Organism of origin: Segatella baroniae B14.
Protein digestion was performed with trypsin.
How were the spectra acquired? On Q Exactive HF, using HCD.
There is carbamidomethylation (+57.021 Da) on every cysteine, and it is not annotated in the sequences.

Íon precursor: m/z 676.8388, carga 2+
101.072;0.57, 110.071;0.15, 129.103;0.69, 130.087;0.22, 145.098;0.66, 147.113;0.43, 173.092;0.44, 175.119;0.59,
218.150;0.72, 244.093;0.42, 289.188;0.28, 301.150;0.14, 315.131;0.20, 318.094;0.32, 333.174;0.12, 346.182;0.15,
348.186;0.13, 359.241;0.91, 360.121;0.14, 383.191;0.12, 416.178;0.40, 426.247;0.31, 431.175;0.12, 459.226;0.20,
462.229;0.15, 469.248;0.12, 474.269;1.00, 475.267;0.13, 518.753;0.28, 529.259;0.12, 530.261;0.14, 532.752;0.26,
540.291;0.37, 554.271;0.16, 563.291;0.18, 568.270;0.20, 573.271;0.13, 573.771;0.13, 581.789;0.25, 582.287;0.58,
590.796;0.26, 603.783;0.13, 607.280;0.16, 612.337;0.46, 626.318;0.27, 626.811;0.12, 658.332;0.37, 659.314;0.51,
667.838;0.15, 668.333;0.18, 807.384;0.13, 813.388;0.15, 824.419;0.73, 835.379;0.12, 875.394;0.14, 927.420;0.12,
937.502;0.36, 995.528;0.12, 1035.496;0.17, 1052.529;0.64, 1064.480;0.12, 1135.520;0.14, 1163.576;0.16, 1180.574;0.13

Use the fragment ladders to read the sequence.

Precursor m/z 676.8388 at 2+ works out to 1351.663 Da neutral mass.

y ladder, read from the C-terminal end, beginning with water plus a proton (19.018):
y1 147.113: +128.095 = K
y2 218.150: +71.037 = A
y3 289.188: +71.038 = A
y4 426.247: +137.059 = H
y5 540.291: +114.044 = N
y7 824.419: +284.128 = a mass that would fit F + H
y8 937.502: +113.083 = L/I
y9 1052.529: +115.027 = D
y10 1180.574: +128.045 = Q
Difference between MH+ and the last y ion: 172.10 = a mass that would fit A + T

b ladder from the N-terminus, baseline proton = 1.007:
b2 173.092: +172.085 = a mass that would fit A + T
b3 301.150: +128.058 = Q
b4 416.178: +115.028 = D
b5 529.259: +113.081 = L/I
b7 813.388: +284.129 = a mass that would fit F + H
b8 927.420: +114.032 = N
b9 1064.480: +137.060 = H
b10 1135.520: +71.040 = A
Spacing between the final b ion and MH+ minus water: 199.14 = a mass that would fit A + K

Putting the steps together: <172.085>QDL<284.129>NHAAK. This is not a full sequence. Leu and Ile weigh the same, so both are written L.

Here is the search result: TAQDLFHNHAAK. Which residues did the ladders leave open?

The gap of 172.085 is TA, calculated 172.085.
The gap of 284.129 is FH, calculated 284.127.
Total: 1351.663 Da calculated, 1351.663 Da from the precursor.

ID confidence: 0.99
Annotation: 147.113 is y1 +K, 218.150 is y2 +A, 289.188 is y3 +A, 426.247 is y4 +H, 540.291 is y5 +N, 824.419 is y7 +FH, 937.502 is y8 +L, 469.248 is y8²⁺, 1052.529 is y9 +D, 1180.574 is y10 +Q, 590.796 is y10²⁺, 626.318 is y11²⁺ +A, 173.092 is b2 +TA, 301.150 is b3 +Q, 416.178 is b4 +D, 529.259 is b5 +L, 813.388 is b7 +FH, 927.420 is b8 +N, 1064.480 is b9 +H, 532.752 is b9²⁺, 1135.520 is b10 +A, 568.270 is b10²⁺, 603.783 is b11²⁺ +A, 129.103 is y1-H2O, 130.087 is y1-NH3, 807.384 is y7-NH3, 1035.496 is y9-NH3, 1163.576 is y10-NH3, 581.789 is y10-H2O²⁺, 582.287 is y10-NH3²⁺, 658.332 is b6-H2O, 659.314 is b6-NH3, 145.098 is a2, 667.838 is precursor-H2O²⁺, 668.333 is precursor-NH3²⁺, 244.093 is int. QD, 315.131 is int. AQD, 101.072 is Q immonium, 110.071 is H immonium